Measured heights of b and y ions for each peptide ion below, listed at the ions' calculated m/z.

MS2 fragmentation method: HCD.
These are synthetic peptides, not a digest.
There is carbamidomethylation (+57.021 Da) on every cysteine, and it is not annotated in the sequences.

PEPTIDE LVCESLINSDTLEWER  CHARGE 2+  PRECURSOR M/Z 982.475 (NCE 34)
175.119  100 <y1+>;
619.283  14 <y4+>;
833.415  35 <y6+>;
1035.474  18 <y8+>;
1149.517  22 <y9+>;
1262.601  26 <y10+>;
1462.717  17 <y12+>

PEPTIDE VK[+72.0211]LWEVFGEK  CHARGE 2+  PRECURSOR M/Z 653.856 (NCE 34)
147.113  100 <y1+>;
276.155  14 <y2+>;
300.192  19 <b2+>;
333.177  11 <y3+>;
413.276  7 <b3+>;
480.245  13 <y4+>;
579.314  13 <y5+>;
708.356  8 <y6+>;
894.436  25 <y7+>;
1007.520  29 <y8+>

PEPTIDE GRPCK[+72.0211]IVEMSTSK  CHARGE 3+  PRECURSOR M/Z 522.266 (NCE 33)
147.113  11 <y1+>;
214.130  12 <b2+>;
234.145  23 <y2+>;
335.193  24 <y3+>;
422.225  38 <y4+>;
553.265  52 <y5+>;
682.308  88 <y6+>;
781.376  100 <y7+>;
894.460  21 <y8+>;
1094.576  3 <y9+>

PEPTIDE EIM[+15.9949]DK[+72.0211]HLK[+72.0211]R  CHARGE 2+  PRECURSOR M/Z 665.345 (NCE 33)
175.119  100 <y1+>;
243.134  71 <b2+>;
375.235  25 <y2+>;
413.251  33 <y5++>;
488.319  27 <y3+>;
505.196  18 <b4+>;
625.378  42 <y4+>;
825.494  33 <y5+>;
940.521  31 <y6+>;
1087.556  19 <y7+>

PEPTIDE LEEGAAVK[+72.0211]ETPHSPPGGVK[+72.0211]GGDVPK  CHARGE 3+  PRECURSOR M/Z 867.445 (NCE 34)
147.113  22 <y1+>;
243.134  100 <b2+>;
244.166  89 <y2+>;
258.145  5 <y5++>;
343.234  12 <y3+>;
372.177  9 <b3+>;
500.235  7 <b5+>;
572.304  10 <y6+>;
590.322  18 <y12++>;
750.894  10 <y15++>;
801.418  12 <y16++>;
965.997  23 <y18++>;
985.531  6 <y10+>;
1015.531  13 <y19++>;
1051.050  14 <y20++>;
1082.584  14 <y11+>;
1179.637  83 <y12+>;
1266.669  24 <y13+>;
1403.728  12 <y14+>;
1500.781  24 <y15+>

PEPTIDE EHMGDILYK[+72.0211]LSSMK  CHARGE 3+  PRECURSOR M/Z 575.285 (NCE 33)
147.113  30 <y1+>;
267.109  32 <b2+>;
278.153  14 <y2+>;
365.185  26 <y3+>;
383.212  5 <y6++>;
398.149  16 <b3+>;
452.217  61 <y4+>;
464.744  12 <y7++>;
565.301  83 <y5+>;
570.198  56 <b5+>;
683.282  100 <b6+>;
765.417  71 <y6+>;
796.366  52 <b7+>;
928.481  91 <y7+>;
959.429  22 <b8+>;
1041.565  8 <y8+>;
1159.545  9 <b9+>

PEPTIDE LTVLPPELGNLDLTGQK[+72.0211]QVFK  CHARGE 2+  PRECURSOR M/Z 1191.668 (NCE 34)
147.113  41 <y1+>;
215.139  100 <b2+>;
294.181  98 <y2+>;
314.207  77 <b3+>;
393.250  58 <y3+>;
427.292  9 <b4+>;
521.308  22 <y4+>;
721.424  22 <y5+>;
750.440  8 <b7+>;
849.483  9 <y6+>;
906.504  47 <y7+>;
929.999  12 <y16++>;
931.517  12 <b17++>;
978.525  80 <y17++>;
1007.552  58 <y8+>;
1120.636  51 <y9+>;
1235.663  63 <y10+>;
1348.747  19 <y11+>;
1462.790  12 <y12+>;
1519.812  31 <y13+>;
1858.991  11 <y16+>;
1956.044  19 <y17+>

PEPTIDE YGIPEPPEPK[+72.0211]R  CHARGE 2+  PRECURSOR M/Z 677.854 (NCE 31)
175.119  35 <y1+>;
221.092  12 <b2+>;
334.176  14 <b3+>;
349.695  12 <y5++>;
375.235  9 <y2+>;
398.222  100 <y6++>;
431.229  1 <b4+>;
472.288  8 <y3+>;
511.269  12 <y8++>;
560.271  3 <b5+>;
601.330  2 <y4+>;
698.383  9 <y5+>;
754.377  8 <b7+>;
795.436  56 <y6+>;
883.420  1 <b8+>;
924.479  3 <y7+>;
1021.531  21 <y8+>;
1134.615  2 <y9+>;
1180.589  1 <b10+>

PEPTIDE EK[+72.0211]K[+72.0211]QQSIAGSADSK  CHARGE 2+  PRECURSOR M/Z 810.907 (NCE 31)
147.113  78 <y1+>;
234.145  52 <y2+>;
330.166  87 <b2+>;
349.172  28 <y3+>;
420.209  50 <y4+>;
493.761  8 <b7++>;
530.282  31 <b3+>;
564.262  70 <y6+>;
601.307  3 <b10++>;
635.299  100 <y7+>;
646.328  15 <y12++>;
658.341  3 <b4+>;
746.386  46 <y13++>;
748.384  37 <y8+>;
786.399  2 <b5+>;
835.416  90 <y9+>;
873.431  4 <b6+>;
963.474  30 <y10+>;
1057.552  3 <b8+>;
1091.533  36 <y11+>;
1291.649  33 <y12+>;
1491.765  3 <y13+>

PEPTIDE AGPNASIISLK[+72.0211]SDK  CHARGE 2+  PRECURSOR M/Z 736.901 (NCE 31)
129.066  3 <b2+>;
147.113  69 <y1+>;
226.119  19 <b3+>;
262.140  45 <y2+>;
340.162  1 <b4+>;
349.172  100 <y3+>;
411.199  16 <b5+>;
549.288  50 <y4+>;
611.315  6 <b7+>;
624.346  3 <y11++>;
662.372  8 <y5+>;
672.872  23 <y12++>;
724.399  2 <b8+>;
749.404  52 <y6+>;
862.488  16 <y7+>;
975.572  22 <y8+>;
1062.604  61 <y9+>;
1133.641  23 <y10+>;
1247.684  6 <y11+>

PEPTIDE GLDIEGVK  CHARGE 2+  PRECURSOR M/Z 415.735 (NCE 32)
147.113  49 <y1+>;
171.113  41 <b2+>;
246.181  4 <y2+>;
286.140  9 <b3+>;
303.203  15 <y3+>;
387.224  2 <y7++>;
399.224  3 <b4+>;
432.245  10 <y4+>;
528.266  1 <b5+>;
545.329  21 <y5+>;
660.356  100 <y6+>

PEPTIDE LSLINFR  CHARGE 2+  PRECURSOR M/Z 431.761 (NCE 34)
175.119  70 <y1+>;
201.123  27 <b2+>;
275.161  4 <y4++>;
314.207  5 <b3+>;
322.187  76 <y2+>;
436.230  43 <y3+>;
549.314  59 <y4+>;
662.398  56 <y5+>;
749.430  100 <y6+>

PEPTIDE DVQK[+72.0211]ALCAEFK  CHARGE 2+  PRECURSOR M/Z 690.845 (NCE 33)
147.113  88 <y1+>;
215.103  59 <b2+>;
294.181  100 <y2+>;
327.649  6 <y5++>;
343.161  54 <b3+>;
423.224  20 <y3+>;
494.261  55 <y4+>;
543.277  45 <b4+>;
614.314  22 <b5+>

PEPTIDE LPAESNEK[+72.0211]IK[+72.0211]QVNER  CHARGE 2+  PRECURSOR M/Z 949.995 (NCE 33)
175.119  25 <y1+>;
211.144  25 <b2+>;
282.181  16 <b3+>;
304.162  10 <y2+>;
411.224  17 <b4+>;
418.204  43 <y3+>;
479.769  2 <y7++>;
498.256  7 <b5+>;
517.273  32 <y4+>;
612.299  4 <b6+>;
645.331  57 <y5+>;
741.341  11 <b7+>;
845.448  100 <y6+>;
893.453  40 <y14++>;
941.457  25 <b8+>;
958.532  76 <y7+>;
1054.542  7 <b9+>;
1158.648  62 <y8+>;
1287.690  33 <y9+>;
1401.733  44 <y10+>;
1488.765  69 <y11+>;
1617.808  23 <y12+>;
1688.845  38 <y13+>;
1785.898  6 <y14+>